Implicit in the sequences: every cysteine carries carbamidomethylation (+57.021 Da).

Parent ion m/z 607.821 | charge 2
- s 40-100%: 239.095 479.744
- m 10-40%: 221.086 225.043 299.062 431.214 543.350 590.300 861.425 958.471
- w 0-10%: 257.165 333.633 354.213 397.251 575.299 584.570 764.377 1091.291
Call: AGKPPCGATK(+72.02)R
Match confidence: long shot, 35%
Other candidates: anything else [likely, 65%]
Neutral mass: 1213.627 Da
Peaks accounted for: 764.377 is y6 | 861.425 is y7 | 431.214 is y7²⁺ | 958.471 is y8 | 479.744 is y8²⁺ | 257.165 is b3 | 354.213 is b4

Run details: Species of origin: Homo sapiens. Sample details: strain: HepG2; material: cells; health: hepatoblastoma; genotype: wild type; extract: lysine lactylation peptide enrichment (pan anti-Kla). Proteolysis: trypsin. Fragmentation was carried out by HCD, with Q Exactive HF as the instrument.